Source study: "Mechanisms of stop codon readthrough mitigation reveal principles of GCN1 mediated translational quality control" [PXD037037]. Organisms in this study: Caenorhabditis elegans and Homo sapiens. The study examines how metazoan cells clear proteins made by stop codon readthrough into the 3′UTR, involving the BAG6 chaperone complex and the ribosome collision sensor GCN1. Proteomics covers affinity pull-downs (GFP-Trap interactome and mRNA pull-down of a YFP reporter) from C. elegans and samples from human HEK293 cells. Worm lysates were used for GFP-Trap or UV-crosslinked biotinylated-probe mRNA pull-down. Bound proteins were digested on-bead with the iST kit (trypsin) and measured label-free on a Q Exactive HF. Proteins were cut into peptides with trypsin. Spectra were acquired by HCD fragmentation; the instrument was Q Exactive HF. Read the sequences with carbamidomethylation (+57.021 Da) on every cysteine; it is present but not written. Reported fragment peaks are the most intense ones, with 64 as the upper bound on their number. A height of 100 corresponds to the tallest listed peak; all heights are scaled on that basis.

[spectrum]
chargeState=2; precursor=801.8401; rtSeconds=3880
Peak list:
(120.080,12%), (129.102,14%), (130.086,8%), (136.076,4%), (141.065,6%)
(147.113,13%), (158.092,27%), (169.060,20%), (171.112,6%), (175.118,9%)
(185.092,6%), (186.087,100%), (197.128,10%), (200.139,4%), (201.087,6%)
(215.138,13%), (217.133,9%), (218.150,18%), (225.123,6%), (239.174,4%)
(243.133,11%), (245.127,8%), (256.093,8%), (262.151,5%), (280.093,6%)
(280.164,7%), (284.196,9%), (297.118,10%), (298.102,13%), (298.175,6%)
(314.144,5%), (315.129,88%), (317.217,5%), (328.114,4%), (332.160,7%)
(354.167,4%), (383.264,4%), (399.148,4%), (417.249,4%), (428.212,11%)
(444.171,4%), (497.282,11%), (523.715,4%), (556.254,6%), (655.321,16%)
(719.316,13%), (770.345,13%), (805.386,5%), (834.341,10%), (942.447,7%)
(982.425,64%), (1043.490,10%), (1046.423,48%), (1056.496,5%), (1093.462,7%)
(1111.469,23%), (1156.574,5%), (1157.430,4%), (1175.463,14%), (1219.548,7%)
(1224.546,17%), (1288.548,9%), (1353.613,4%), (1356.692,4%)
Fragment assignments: 175.118 [y1 +R], 262.151 [y2 +S], 556.254 [y4 +FM[Oxidation]], 719.316 [y5 +Y], 834.341 [y6 +D], 1046.423 [y8 +PD], 523.715 [y8^2], 1175.463 [y9 +E], 1288.548 [y10 +I], 186.087 [b2 +NA], 315.129 [b3 +E], 428.212 [b4 +I], 245.127 [y2-NH3], 655.321 [y5-CH4SO], 770.345 [y6-CH4SO], 982.425 [y8-CH4SO], 1111.469 [y9-CH4SO], 1224.546 [y10-CH4SO], 169.060 [b2-NH3], 297.118 [b3-H2O], 298.102 [b3-NH3], 158.092 [a2], 201.087 [int(AE)], 215.138 [int(EI-CO)], 225.123 [int(EI-H2O)], 243.133 [int(EI)], 328.114 [int(PDD)], 120.080 [imm. F], 136.076 [imm. Y]
Best candidate: NAEIEPDDYFM[Oxidation]SR
Confidence: 0.99
Molecular formula: C68H99N17O26S | Intensity explained: 71% | Cleavages seen: 9 of 12 | From protein: Nuclease EXOG, mitochondrial (EXOG, Q9Y2C4) | Protein positions: 334-346
Probably co-isolated: FPSLLTHNENMVAK, charge 2, m/z 800.91; its peaks: 147.113 [y1], 218.150 [y2], 317.217 [y3], 332.160 [b3], 805.386 [y7], 942.447 [y8], 1043.490 [y9], 1156.574 [y10], 1356.692 [y12]